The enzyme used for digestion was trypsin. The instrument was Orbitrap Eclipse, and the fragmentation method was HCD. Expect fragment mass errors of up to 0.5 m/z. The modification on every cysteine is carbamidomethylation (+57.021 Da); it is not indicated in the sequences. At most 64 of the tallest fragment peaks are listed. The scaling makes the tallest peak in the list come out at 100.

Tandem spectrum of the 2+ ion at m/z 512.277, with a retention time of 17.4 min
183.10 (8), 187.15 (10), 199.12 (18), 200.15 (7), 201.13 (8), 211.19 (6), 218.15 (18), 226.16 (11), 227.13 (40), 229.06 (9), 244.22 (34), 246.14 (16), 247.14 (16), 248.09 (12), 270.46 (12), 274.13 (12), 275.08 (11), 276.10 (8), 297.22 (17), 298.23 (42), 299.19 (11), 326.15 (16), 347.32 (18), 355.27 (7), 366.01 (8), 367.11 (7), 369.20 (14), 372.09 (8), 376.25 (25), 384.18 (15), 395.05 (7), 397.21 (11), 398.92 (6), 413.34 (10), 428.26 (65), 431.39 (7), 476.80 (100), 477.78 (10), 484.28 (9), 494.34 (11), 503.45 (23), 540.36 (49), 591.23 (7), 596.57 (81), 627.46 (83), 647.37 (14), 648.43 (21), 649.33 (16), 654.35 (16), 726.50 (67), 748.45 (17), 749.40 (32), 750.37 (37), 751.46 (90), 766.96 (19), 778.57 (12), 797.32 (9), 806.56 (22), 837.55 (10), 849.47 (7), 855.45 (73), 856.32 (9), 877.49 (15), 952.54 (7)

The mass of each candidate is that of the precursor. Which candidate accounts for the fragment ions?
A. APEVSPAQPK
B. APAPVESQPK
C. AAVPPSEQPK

Select A (APEVSPAQPK).

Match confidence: 99%
Fragment matches: 244.22: y2; 540.36: y5; 627.46: y6; 726.50: y7; 855.45: y8; 428.26: y8²⁺; 952.54: y9; 476.80: y9²⁺; 298.23: b3; 397.21: b4; 484.28: b5; 877.49: b9; 226.16: y2-H2O; 355.27: y3-NH3; 837.55: y8-H2O; 369.20: a4; 849.47: a9; 503.45: precursor-H2O²⁺; 856.32: y8 iso1